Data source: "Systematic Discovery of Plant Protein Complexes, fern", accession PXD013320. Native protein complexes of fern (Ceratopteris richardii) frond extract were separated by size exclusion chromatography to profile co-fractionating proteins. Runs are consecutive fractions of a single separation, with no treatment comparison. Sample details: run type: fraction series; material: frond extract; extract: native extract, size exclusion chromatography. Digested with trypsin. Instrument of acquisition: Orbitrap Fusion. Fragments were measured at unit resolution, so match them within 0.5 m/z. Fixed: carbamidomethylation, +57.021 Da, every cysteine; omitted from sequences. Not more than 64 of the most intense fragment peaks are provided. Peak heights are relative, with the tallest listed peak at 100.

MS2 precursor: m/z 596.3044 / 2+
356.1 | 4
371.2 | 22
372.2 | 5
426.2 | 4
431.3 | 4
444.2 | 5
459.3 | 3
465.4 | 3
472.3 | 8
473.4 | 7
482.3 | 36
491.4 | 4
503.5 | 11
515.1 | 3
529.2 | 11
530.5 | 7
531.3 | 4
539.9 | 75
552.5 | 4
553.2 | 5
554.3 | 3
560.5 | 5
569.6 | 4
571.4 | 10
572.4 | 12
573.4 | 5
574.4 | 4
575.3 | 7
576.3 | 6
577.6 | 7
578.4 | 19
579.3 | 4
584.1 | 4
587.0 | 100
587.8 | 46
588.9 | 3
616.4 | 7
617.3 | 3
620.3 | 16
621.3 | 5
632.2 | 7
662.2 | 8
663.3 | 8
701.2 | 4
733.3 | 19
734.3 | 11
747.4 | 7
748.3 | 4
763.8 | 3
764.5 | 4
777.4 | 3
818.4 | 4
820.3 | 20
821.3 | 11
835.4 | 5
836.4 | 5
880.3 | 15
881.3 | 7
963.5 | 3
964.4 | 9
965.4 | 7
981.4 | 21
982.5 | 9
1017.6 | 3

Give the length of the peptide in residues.
It contains 10 residues.

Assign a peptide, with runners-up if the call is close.
1) LPTFTEEQAR | 99%

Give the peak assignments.
precursor-H2O++ (587.0) | y9++ (539.9) | y8-H2O++ (482.3) | y8 (981.4) | y6 (733.3) | y7 (880.3) | y6 13C (734.3) | y8 13C (982.5) | y8-NH3 (964.4) | y7 13C (881.3) | y5 (632.2) | b7 (818.4) | a4 (431.3) | y3-H2O (356.1) | y8-H2O (963.5) | b4 (459.3)

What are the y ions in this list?
y5, y6, y7, y8 and y9.

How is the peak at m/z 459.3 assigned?
Peak at m/z 459.3, assigned b4: the first 4 residues (LPTF), charge 1+.